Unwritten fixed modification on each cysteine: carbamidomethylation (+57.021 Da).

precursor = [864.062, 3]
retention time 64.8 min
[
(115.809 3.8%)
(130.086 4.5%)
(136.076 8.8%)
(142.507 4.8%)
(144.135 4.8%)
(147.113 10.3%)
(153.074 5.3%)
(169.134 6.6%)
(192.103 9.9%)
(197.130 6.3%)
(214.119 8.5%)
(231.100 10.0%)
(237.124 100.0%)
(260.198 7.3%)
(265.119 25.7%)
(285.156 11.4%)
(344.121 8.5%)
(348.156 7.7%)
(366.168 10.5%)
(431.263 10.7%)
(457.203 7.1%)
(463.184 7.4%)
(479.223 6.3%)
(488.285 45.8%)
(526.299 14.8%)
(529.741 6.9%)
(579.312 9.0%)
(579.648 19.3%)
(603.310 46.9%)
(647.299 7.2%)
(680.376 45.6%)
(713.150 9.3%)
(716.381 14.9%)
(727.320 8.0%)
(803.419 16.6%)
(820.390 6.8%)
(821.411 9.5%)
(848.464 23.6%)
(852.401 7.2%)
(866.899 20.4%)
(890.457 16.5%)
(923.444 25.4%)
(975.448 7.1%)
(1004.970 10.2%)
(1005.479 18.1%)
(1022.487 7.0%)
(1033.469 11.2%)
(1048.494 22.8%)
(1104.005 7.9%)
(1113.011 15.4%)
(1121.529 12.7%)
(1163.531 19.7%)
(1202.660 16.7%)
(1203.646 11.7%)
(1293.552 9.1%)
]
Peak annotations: 130.09 -> y1-NH3 | 136.08 -> imm(Y) | 147.11 -> y1 | 231.10 -> TE internal | 237.12 -> a2 | 260.20 -> y2 | 265.12 -> b2 | 285.16 -> GNI internal | 344.12 -> N(+0.98)GGN internal | 348.16 -> b3-H2O | 366.17 -> b3 | 431.26 -> y4 | 488.29 -> y5 | 603.31 -> y6 | 647.30 -> y13²⁺ | 716.38 -> y7 | 803.42 -> y8 | 866.90 -> y17²⁺ | 890.46 -> y9 | 923.44 -> y18²⁺ | 1004.97 -> y19²⁺ | 1005.48 -> y19²⁺ M+1 | 1048.49 -> y20²⁺ | 1104.01 -> y21-H2O²⁺ | 1113.01 -> y21²⁺ | 1121.53 -> y11 | 1163.53 -> y22²⁺ | 1293.55 -> y13
Best hit: TYTESYIARPDGDCASSLN(+0.98)GGNIK (confidence 99%)
Mods: deamidation on N19 | Backbone bonds with an ion: 16 of 23 | Organism: Homo sapiens | Observed mass: 2589.164 Da | Order not fixed by the main ion series: T1-Y2, A8-D11, G12-D13, C14-A15, G21-N22

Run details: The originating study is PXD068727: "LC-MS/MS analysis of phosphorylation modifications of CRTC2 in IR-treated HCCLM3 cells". The sample is from Homo sapiens. Conditions of this sample: strain: HCCLM3; material: cells; treatment: ionizing irradiation; extract: CRTC2 pull-down, tryptic digest. Protease: trypsin. Mass spectrometer Orbitrap Eclipse, fragmentation HCD.